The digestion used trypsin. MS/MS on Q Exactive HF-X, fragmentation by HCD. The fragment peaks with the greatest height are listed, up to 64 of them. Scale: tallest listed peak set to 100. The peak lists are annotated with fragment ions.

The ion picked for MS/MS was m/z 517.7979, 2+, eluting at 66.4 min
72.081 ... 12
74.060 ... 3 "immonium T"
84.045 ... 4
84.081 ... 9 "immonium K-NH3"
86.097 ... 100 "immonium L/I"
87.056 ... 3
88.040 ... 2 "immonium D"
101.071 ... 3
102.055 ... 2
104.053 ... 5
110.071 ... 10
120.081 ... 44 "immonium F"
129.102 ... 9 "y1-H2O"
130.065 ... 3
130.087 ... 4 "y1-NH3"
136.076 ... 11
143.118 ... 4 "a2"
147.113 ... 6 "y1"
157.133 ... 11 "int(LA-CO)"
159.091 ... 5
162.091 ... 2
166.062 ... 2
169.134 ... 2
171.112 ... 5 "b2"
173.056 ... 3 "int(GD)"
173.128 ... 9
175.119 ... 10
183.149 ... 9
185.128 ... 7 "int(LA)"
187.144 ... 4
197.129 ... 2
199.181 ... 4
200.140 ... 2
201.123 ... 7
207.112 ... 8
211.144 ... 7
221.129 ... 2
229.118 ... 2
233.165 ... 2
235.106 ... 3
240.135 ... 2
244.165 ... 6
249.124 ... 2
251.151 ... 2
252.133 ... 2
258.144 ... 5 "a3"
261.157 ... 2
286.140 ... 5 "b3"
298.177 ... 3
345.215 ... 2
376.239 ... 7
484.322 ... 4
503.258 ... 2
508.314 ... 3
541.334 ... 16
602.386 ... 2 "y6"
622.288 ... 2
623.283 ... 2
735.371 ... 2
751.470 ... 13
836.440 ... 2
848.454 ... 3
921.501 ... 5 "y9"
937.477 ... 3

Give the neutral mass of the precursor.
1033.581 Da. Working: subtract the proton mass 1.00728 from the m/z, then multiply by 2.

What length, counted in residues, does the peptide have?
10 residues in total.

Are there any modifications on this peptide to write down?
Negative.

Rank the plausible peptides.
IGDFGLATIK (probable)

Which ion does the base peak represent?
Assignment for m/z 86.097: immonium L/I, i.e. the immonium ion of leucine or isoleucine.

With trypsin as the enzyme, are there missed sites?
There are none.

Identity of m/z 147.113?
m/z 147.113 represents y1, namely the last residue (K), charge 1+.

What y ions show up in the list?
y1, y6 and y9.